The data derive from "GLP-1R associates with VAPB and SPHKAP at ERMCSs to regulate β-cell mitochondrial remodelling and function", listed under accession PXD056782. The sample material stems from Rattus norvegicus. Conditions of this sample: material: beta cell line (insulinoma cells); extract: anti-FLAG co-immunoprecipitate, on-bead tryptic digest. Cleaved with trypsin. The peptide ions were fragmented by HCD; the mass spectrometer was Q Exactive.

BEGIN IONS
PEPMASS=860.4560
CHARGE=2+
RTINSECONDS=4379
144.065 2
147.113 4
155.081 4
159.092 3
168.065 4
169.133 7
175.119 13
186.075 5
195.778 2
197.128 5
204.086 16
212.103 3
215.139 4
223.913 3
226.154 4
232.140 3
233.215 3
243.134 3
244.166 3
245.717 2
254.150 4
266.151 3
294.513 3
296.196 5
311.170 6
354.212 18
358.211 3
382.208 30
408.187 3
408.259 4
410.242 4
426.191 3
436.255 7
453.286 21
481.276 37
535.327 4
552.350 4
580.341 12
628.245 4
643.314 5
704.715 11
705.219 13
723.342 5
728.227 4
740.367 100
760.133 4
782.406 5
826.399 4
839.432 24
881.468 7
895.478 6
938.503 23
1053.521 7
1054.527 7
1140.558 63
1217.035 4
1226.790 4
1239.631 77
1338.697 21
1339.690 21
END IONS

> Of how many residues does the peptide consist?
Peptide length = 19 residues.

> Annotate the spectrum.
- y(1) +R, 175.119
- y(2) +G, 232.140
- y(7), 643.314
- y(8) +P, 740.367
- y(9) +V, 839.432
- y(10) +V, 938.503
- y(11) +D, 1053.521
- y(12) +S, 1140.558
- y(13) +V, 1239.631
- y(14) +V, 1338.697
- b(5), 382.208
- b(6) +V, 481.276
- b(7) +V, 580.341
- b(9) +SD, 782.406
- b(10) +V, 881.468
- y(8)-17, 723.342
- a(5), 354.212
- a(7), 552.350
- GP internal, 155.081
- PV-28 internal, 169.133
- PV internal, 197.128
- GGP internal, 212.103
- GPV internal, 254.150
- PVV internal, 296.196
- GGPV internal, 311.170
- y(11) iso1, 1054.527
- y(14) iso1, 1339.690

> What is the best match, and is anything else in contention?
{"AGGPVVVSDVVPGGPAEGR": "99%"}

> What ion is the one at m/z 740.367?
The peak at m/z 740.367 comes from y(8), that is, the last 8 residues (PGGPAEGR), charge 1+.